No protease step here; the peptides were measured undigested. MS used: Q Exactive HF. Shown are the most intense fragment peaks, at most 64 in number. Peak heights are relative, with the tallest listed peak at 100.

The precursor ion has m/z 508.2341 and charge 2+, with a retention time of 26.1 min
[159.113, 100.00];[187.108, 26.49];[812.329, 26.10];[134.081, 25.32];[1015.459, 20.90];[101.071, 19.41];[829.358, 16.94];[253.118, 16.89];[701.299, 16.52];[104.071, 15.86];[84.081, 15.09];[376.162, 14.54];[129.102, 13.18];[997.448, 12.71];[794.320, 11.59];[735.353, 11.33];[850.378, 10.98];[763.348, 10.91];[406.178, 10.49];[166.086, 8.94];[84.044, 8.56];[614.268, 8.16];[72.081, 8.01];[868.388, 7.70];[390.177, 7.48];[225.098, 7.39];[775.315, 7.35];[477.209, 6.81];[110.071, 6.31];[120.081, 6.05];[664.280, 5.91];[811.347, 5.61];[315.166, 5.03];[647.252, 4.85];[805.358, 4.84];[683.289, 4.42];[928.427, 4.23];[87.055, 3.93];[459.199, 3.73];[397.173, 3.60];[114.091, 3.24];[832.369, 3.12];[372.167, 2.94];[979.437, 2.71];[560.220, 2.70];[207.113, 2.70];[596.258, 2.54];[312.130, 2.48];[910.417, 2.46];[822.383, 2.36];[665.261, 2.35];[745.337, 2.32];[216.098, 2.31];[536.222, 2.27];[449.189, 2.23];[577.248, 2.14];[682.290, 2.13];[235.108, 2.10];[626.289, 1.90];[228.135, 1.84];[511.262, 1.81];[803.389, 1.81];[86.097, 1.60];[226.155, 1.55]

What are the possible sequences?
1. SVQSHSHSF [firm]

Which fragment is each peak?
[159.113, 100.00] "a2+";[187.108, 26.49] "b2+";[812.329, 26.10] "y7-NH3+";[134.081, 25.32] "unassigned";[1015.459, 20.90] "p+";[101.071, 19.41] "imm Q";[829.358, 16.94] "y7+";[253.118, 16.89] "y2+";[701.299, 16.52] "y6+";[104.071, 15.86] "unassigned";[84.081, 15.09] "unassigned";[376.162, 14.54] "unassigned";[129.102, 13.18] "unassigned";[997.448, 12.71] "unassigned";[794.320, 11.59] "unassigned";[735.353, 11.33] "a7+";[850.378, 10.98] "b8+";[763.348, 10.91] "b7+";[406.178, 10.49] "y7-H2O++";[166.086, 8.94] "y1+";[84.044, 8.56] "imm Q-NH3";[614.268, 8.16] "y5+";[72.081, 8.01] "imm V";[868.388, 7.70] "unassigned";[390.177, 7.48] "y3+";[225.098, 7.39] "internal-SH";[775.315, 7.35] "unassigned";[477.209, 6.81] "y4+";[110.071, 6.31] "imm H";[120.081, 6.05] "imm F";[664.280, 5.91] "unassigned";[811.347, 5.61] "y7-H2O+";[315.166, 5.03] "b3+";[647.252, 4.85] "unassigned";[805.358, 4.84] "unassigned";[683.289, 4.42] "y6-H2O+";[928.427, 4.23] "y8+";[87.055, 3.93] "unassigned";[459.199, 3.73] "y4-H2O+";[397.173, 3.60] "unassigned";[114.091, 3.24] "unassigned";[832.369, 3.12] "b8-H2O+";[372.167, 2.94] "y3-H2O+";[979.437, 2.71] "unassigned";[560.220, 2.70] "unassigned";[207.113, 2.70] "unassigned";[596.258, 2.54] "y5-H2O+";[312.130, 2.48] "internal-SHS";[910.417, 2.46] "y8-H2O+";[822.383, 2.36] "a8+";[665.261, 2.35] "unassigned";[745.337, 2.32] "b7-H2O+";[216.098, 2.31] "internal-QS";[536.222, 2.27] "unassigned";[449.189, 2.23] "internal-SHSH";[577.248, 2.14] "unassigned";[682.290, 2.13] "unassigned";[235.108, 2.10] "y2-H2O+";[626.289, 1.90] "b6+";[228.135, 1.84] "internal-VQ";[511.262, 1.81] "unassigned";[803.389, 1.81] "unassigned";[86.097, 1.60] "unassigned";[226.155, 1.55] "unassigned"